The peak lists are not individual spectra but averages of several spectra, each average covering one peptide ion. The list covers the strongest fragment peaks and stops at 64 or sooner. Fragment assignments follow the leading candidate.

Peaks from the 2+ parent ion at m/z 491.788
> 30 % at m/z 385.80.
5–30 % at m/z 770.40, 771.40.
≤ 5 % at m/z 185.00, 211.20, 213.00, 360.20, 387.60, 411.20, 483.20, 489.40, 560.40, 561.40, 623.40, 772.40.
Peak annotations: 360.20 is y3 +GQR; 560.40 is y5 +AE; 770.40 is y7 +PL; 385.80 is y7^2+; 213.00 is b2 +LV; 623.40 is b6; 185.00 is a2; 561.40 is y5 isotope; 771.40 is y7 isotope
ID: LVPLAEGQR - 0.99
Mods: none
Molecular formula: C43H75N13O13
Calculated monoisotopic mass: 981.5607 Da
Matched intensity: 95%
Residues the ladder does not order: L1-V2, P3-L4, A5-E6, G7-R9

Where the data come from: The analysed material came from Danio rerio. Peptides were fragmented with CID. MS2 resolution: low (0.5 m/z tolerance).